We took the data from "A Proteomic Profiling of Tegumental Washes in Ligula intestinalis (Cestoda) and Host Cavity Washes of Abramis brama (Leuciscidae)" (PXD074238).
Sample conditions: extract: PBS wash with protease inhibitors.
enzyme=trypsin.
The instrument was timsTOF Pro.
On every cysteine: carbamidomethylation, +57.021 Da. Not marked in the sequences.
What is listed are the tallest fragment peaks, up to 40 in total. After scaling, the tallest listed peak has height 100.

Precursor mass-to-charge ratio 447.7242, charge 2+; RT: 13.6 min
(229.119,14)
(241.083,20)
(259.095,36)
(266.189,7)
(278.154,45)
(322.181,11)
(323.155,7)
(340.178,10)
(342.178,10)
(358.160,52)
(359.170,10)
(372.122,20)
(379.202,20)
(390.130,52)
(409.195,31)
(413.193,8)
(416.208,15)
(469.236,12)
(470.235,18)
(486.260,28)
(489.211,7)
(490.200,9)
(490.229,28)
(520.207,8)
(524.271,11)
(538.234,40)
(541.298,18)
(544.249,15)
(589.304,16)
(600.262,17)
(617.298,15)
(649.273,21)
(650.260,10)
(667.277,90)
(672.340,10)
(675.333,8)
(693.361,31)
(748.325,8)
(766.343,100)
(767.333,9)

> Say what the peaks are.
{"y2 +MK": 278.154, "y3 +M": 409.195, "y4 +E": 538.234, "y5 +E": 667.277, "y6 +V": 766.343, "b4": 486.260, "b5 +M": 617.298, "b6 +M": 748.325, "y5-H2O": 649.273, "y5-NH3": 650.260, "b4-NH3": 469.236, "b5-NH3": 600.262, "a5": 589.304, "internal VE": 229.119, "internal VEE": 358.160, "internal EEM-H2O": 372.122, "internal EEM": 390.130}

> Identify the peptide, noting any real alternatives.
KVEEMMK
How sure: almost certain, 99%
Next best: none

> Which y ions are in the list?
y2, y3, y4, y5 and y6.

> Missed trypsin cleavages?
Missed sites: 1, after K1.

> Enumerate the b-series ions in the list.
b4, b5 and b6.

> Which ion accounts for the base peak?
The peak at m/z 766.343 is assigned to y6, which represents the last 6 residues (VEEMMK), charge 1+.